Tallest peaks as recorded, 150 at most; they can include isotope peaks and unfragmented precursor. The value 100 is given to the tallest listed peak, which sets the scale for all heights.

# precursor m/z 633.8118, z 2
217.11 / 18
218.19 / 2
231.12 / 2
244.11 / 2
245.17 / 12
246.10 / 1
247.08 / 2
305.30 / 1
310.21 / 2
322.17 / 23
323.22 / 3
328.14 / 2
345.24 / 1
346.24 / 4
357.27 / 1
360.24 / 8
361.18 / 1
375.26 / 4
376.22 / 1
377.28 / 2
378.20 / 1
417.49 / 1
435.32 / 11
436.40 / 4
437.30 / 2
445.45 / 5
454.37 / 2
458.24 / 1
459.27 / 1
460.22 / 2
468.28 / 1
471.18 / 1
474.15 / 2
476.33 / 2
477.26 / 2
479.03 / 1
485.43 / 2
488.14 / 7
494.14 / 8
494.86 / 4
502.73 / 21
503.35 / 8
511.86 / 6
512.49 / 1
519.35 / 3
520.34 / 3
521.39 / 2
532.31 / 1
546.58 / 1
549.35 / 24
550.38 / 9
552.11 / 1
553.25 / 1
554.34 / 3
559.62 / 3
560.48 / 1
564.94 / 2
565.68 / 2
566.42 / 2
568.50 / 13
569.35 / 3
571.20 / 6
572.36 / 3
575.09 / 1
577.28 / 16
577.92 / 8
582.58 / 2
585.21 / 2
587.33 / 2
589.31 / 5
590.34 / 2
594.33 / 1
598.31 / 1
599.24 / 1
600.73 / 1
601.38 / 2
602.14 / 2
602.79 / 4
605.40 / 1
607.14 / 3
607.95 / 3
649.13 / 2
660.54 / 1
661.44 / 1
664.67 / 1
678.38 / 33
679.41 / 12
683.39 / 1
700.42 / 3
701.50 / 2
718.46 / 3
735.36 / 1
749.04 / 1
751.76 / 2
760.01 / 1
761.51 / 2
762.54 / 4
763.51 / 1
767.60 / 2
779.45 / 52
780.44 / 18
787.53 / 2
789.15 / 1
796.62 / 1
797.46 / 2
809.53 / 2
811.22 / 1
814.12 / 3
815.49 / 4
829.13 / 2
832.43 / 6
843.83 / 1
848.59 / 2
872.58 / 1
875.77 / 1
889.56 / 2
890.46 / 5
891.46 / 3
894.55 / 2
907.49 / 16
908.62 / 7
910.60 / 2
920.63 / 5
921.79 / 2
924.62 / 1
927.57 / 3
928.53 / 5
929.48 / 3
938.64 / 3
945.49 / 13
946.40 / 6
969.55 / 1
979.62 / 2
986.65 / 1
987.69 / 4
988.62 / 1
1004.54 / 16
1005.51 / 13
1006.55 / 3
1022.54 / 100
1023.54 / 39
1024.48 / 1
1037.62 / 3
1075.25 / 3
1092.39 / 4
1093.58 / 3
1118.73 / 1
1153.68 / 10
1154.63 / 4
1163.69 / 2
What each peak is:
y(2)	322.17
y(3)	435.32
y(4)	549.35
y(5)	678.38
y(6)	779.45
y(7)	907.49
y(8)	1022.54
y(9)	1153.68
y(9)(2+)	577.28
b(2)	245.17
b(3)	360.24
b(5)	589.31
b(6)	718.46
b(7)	832.43
b(8)	945.49
y(6)-18	761.51
y(7)-18	889.56
y(7)-17	890.46
y(8)-18	1004.54
y(8)-18(2+)	502.73
y(9)-18(2+)	568.50
b(5)-18	571.20
b(6)-18	700.42
b(8)-17	928.53
a(2)	217.11
b(3) M+1	361.18
y(3) M+1	436.40
y(4) M+1	550.38
b(5) M+1	590.34
y(5) M+1	679.41
b(6)-18 M+1	701.50
y(6) M+1	780.44
y(7)-17 M+1	891.46
y(7) M+1	908.62
b(8)-17 M+1	929.48
b(8) M+1	946.40
y(8) M+1	1023.54
y(9) M+1	1154.63
Peptide call: IMDQTENLFR, probability 99%
Modified residues: none
Elemental formula: C54H87N15O18S
Calculated mass: 1265.6074 Da
Bonds covered: 8 of 9
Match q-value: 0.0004
Source protein: Lysine--tRNA ligase (lysS, Q4A8F8)
Taxon: Mesomycoplasma hyopneumoniae
Order taken from the database: F9-R10

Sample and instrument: The study's record names Mesomycoplasma hyopneumoniae 232 and Mycoplasma feriruminatoris. Conditions of this sample: strain: 232; material: cells; medium: Hayflick medium without glucose with 0.5% sodium pyruvate; time: 48 h growth. Proteins were proteolysed with trypsin. Run on LTQ Orbitrap Velos, fragmented with CID. Expect fragment mass errors of up to 0.5 m/z.